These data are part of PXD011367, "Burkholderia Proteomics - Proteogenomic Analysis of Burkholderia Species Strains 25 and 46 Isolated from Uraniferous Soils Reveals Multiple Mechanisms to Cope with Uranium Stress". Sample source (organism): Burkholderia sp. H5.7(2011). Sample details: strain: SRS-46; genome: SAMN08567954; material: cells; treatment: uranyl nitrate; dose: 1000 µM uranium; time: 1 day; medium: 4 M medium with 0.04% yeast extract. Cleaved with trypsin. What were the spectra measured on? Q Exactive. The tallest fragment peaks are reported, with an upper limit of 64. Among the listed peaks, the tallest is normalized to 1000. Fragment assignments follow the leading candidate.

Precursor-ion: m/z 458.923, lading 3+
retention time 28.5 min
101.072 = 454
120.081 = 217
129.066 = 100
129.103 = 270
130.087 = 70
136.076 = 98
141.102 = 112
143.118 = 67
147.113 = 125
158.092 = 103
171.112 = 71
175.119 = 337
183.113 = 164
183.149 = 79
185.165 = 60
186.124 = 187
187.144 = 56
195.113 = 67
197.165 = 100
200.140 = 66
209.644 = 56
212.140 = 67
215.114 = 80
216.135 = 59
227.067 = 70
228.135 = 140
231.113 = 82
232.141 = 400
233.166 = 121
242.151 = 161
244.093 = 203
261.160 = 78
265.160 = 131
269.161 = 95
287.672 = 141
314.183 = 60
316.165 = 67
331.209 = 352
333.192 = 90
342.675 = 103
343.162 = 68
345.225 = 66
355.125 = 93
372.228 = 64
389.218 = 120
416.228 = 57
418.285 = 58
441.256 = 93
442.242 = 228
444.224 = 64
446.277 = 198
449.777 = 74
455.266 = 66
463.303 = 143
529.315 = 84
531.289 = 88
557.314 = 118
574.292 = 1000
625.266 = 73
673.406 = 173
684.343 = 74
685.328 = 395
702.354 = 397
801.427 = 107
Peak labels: y1 at 175.119; y2 at 232.141; y3 at 331.209; y5 at 574.292; y6 at 702.354; y7 at 801.427; b1 at 186.124; b2 at 333.192; b3 at 446.277; b4++ at 287.672; b5 at 673.406; y1-NH3 at 158.092; y2-NH3 at 215.114; y3-NH3 at 314.183; y4-H2O at 441.256; y4-NH3 at 442.242; y6-H2O at 684.343; y6-NH3 at 685.328; y6-H2O++ at 342.675; b2-NH3 at 316.165; b4-NH3 at 557.314; a3 at 418.285; int(QV-CO) at 200.140; int(QV) at 228.135; int(FI-CO) at 233.166; int(IQ) at 242.151; int(QD) at 244.093; int(FI) at 261.160; int(VQD) at 343.162; int(FIQ) at 389.218; imm(Q) at 101.072; imm(F) at 120.081
Leading candidate: [Carbamidomethyl]-KFIQVQDQVGR, probability 0.85; K[Carbamidomethyl]FIQVQDQVGR, probability 0.05
Monoisotopic mass: 1373.7415 Da
Cleavages seen: 9 of 10
Residues whose order the peaks leave open: D7-Q8